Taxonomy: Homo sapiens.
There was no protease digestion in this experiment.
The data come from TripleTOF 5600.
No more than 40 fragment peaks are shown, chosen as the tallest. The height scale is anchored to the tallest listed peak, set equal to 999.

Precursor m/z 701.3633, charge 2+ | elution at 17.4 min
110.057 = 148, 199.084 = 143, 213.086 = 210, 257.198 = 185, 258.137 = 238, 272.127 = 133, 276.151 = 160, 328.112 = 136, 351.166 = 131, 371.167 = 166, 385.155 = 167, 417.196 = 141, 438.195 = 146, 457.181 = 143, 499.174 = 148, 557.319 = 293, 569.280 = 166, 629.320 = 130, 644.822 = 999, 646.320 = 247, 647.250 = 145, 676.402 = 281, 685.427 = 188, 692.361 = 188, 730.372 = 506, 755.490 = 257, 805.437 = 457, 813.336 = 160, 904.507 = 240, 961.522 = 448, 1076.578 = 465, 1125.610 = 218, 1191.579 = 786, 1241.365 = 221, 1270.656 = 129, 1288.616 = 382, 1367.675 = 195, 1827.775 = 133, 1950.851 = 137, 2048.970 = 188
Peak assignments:
m/z 276.151: y(2) +EK
m/z 676.402: y(6)
m/z 805.437: y(7) +E
m/z 904.507: y(8) +V
m/z 961.522: y(9) +G
m/z 1076.578: y(10) +D
m/z 1191.579: y(11) +D
m/z 1288.616: y(12) +P
m/z 644.822: y(12)++
m/z 258.137: y(2)-H2O
m/z 1270.656: y(12)-H2O
m/z 692.361: p-H2O++
m/z 213.086: internal-PD
m/z 272.127: internal-DGV
m/z 328.112: internal-PDD
m/z 417.196: internal-STVE
Proposed peptide: LPDDGVELSTVEK, 0.99
Modifications: none; Chemical formula: C60H100N14O24; Monoisotopic mass: 1400.7035 Da; Precursor error: +6.1 ppm; Cleavages seen: 8 of 12; Source protein: Serpin B9 (SERPINB9, P50453); Organism: Homo sapiens; Observed mass: 1400.712 Da